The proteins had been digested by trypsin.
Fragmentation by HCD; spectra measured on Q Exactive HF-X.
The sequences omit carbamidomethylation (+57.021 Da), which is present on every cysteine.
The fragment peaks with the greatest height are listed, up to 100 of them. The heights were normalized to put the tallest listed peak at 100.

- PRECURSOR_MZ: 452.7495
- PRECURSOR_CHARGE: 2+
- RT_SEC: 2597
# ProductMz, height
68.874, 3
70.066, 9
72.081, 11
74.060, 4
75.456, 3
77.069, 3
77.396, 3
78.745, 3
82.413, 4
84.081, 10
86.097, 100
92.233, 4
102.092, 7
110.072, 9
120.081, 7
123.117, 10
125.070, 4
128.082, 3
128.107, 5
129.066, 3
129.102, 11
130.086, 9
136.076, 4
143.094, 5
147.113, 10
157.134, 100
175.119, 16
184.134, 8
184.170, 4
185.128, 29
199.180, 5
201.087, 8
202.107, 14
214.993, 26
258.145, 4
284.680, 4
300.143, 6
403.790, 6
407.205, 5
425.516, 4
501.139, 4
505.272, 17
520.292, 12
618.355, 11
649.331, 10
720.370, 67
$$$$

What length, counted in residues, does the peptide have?
A total of 8 residues.

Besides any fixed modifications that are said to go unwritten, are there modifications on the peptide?
No, there is none to report.

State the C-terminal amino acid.
That is arginine (R).

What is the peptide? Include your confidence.
AIAELMTR
ID confidence: 0.98

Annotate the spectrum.
Imm-L/I = 86.097, a2+ = 157.134, y6+ = 720.370, b2+ = 185.128, y1+ = 175.119, y4+ = 520.292, y5+ = 649.331, internal AE = 201.087, y3+ = 407.205, Imm-T = 74.060

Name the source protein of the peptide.
ISWI one complex protein 2 (IOC2, Q12072), residues 365 to 372.